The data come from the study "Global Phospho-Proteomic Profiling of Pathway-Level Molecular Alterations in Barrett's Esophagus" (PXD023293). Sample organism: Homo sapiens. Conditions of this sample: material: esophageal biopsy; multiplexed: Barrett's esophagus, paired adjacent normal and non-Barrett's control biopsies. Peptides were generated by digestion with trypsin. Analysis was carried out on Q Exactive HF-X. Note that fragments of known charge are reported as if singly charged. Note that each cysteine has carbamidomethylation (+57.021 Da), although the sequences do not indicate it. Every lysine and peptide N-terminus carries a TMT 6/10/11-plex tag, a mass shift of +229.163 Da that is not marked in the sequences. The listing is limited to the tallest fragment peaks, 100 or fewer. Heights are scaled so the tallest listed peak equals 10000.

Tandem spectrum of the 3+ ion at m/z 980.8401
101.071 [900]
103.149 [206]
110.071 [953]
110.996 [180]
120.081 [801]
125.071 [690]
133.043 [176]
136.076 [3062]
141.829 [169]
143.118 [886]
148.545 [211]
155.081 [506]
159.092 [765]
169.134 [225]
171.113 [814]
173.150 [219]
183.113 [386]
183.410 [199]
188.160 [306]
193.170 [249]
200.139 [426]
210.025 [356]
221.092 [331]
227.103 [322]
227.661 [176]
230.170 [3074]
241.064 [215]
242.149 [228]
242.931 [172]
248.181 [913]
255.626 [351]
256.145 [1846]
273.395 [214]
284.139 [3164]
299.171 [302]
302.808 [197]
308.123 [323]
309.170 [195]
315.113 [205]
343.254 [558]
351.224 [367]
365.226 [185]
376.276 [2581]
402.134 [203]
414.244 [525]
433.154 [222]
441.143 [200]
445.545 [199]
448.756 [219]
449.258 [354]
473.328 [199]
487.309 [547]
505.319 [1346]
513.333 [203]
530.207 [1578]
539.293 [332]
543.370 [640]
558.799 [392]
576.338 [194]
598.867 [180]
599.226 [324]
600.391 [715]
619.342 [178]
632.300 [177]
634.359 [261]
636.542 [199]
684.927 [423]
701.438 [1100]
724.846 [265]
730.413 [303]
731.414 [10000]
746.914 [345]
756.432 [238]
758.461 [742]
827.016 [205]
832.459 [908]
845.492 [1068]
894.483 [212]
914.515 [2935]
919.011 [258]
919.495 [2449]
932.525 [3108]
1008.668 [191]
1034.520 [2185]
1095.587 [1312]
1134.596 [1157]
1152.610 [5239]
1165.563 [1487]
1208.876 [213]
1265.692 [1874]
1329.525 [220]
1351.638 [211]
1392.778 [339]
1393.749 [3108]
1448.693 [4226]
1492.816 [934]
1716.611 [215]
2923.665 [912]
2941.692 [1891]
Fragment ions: 376.276 y1+ +K | 505.319 y2+ +E | 634.359 y3+ +E | 731.414 y4+ +P | 832.459 y5+ +T | 919.495 y6+ +S | 1034.520 y7+ +D | 1165.563 y8+ +M | 1351.638 y9+ +W | 1448.693 y10+ +P | 724.846 y10++ | 343.254 b1+ +L | 543.370 b3+ +SL | 600.391 b4+ +G | 701.438 b5+ +T | 758.461 b6+ +G | 845.492 b7+ +S | 932.525 b8+ +S | 1095.587 b9+ +Y | 1152.610 b10+ +G | 1265.692 b11+ +L | 1393.749 b12+ +Q | 1492.816 b13+ +V | 487.309 y2-H2O+ | 309.170 y3-NH3++ | 914.515 b8-H2O+ | 1134.596 b10-H2O+ | 143.118 internal LG-CO | 171.113 internal LG | 221.092 internal YG | 227.103 internal PE | 242.149 internal LQ | 256.145 internal PW-CO | 284.139 internal PW | 299.171 internal GLQ | 308.123 internal SYG | 433.154 internal WMD | 530.207 internal PWMD | 101.071 imm. Q | 136.076 imm. Y | 159.092 imm. W | 230.170 tag ion
Suggested sequence: LSLGTGSSYGLQVPWMDSTPEEK
Certainty: very high
Alternatives: none
Modified residues: only the fixed ones | Molecular formula: C125[13C]8H208N28[15N]2O42S | Calculated monoisotopic mass: 2939.4992 Da | Error: -0.3 ppm | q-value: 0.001 | Observed mass: 2939.498 Da